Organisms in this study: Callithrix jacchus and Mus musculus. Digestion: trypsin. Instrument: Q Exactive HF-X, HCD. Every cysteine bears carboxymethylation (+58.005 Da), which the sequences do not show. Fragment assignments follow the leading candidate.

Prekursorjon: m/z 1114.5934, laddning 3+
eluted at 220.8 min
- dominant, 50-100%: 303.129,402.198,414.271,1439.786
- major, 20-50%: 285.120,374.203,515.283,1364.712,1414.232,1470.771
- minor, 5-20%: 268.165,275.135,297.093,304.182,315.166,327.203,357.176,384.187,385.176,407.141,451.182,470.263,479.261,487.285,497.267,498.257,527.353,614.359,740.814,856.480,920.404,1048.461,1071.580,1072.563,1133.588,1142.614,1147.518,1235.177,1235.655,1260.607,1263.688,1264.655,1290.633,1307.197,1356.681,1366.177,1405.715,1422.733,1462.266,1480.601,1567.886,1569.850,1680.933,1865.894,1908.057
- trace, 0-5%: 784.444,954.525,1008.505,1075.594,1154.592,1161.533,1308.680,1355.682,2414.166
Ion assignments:
y4 414.271
y5 527.353
y8 856.480
y10 1071.580
y11 1142.614
y14 1439.786
y15 1567.886
y15++ 784.444
y16 1680.933
y19 1908.057
y21++ 1075.594
y24++ 1235.177
y25++ 1263.688
y26++ 1307.197
y28++ 1414.232
y29++ 1470.771
b3 303.129
b4 402.198
b5 515.283
b6 614.359
b27++ 1364.712
y14-NH3 1422.733
y28-NH3++ 1405.715
y29-NH3++ 1462.266
b3-H2O 285.120
b4-H2O 384.187
b4-NH3 385.176
b5-H2O 497.267
b5-NH3 498.257
b27-H2O++ 1355.682
a3 275.135
a4 374.203
a5 487.285
int(PVA) 268.165
int(TNV) 315.166
int(NVI) 327.203
int(ELGG) 357.176
Best candidate: STNVIVDSGGFDELGGLLKPTVASQNQSLPVAK
Confidence: 0.99
Modified residues: none | Calculated monoisotopic mass: 3340.7514 Da | Explained intensity: 80% | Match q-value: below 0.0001 | Source protein: Phosphatidylinositol-binding clathrin assembly protein (PICALM, A0A8I3W2H6) | Residues: 497-529 | Order not shown by the fragments: S1-N3, G10-D12, E13-L14, G15-L17, P20-V22, S24-Q25, N26-Q27, P30-K33